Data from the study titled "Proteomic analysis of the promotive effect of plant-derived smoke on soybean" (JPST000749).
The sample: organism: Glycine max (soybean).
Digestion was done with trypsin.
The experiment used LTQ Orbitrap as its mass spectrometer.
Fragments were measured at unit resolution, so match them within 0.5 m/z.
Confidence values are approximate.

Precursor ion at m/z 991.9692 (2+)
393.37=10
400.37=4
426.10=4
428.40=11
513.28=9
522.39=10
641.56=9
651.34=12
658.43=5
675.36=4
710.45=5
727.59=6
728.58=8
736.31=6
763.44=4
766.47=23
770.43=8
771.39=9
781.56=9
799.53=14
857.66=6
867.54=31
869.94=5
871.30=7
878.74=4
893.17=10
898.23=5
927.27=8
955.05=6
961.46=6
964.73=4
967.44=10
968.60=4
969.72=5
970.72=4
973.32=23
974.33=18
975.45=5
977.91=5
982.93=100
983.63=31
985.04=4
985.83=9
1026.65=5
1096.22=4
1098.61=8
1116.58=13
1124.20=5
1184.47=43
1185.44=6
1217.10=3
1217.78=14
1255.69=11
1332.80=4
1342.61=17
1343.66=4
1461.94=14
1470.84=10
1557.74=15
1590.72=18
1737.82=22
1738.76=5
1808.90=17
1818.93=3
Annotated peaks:
393.37: y3
513.28: b5
522.39: y4
641.56: b6
651.34: y5
710.45: b7-H2O
728.58: b7
766.47: y6
770.43: y13-H2O++
781.56: b8-H2O
799.53: b8
867.54: y7
893.17: y15++
967.44: b9-H2O
982.93: p-H2O++
985.83: b9
1098.61: b10-H2O
1116.58: b10
1184.47: y9
1185.44: y9 isotope
1217.78: b11
1255.69: y10
1332.80: b12
1342.61: y11
1343.66: y11 isotope
1461.94: b13
1470.84: y12
1557.74: y13
1590.72: b14
1737.82: b15
1738.76: b15 isotope
1808.90: b16
Match: VVQVSQSAWMTDEEFAR
Confidence: very high, 99%
Elemental formula: C86H131N23O29S | Theoretical neutral mass: 1981.9204 Da | Error: +1.7 ppm | Matched intensity: 69% | Neutral mass: 1981.924 Da | Residues the ladder does not order: Q3-V4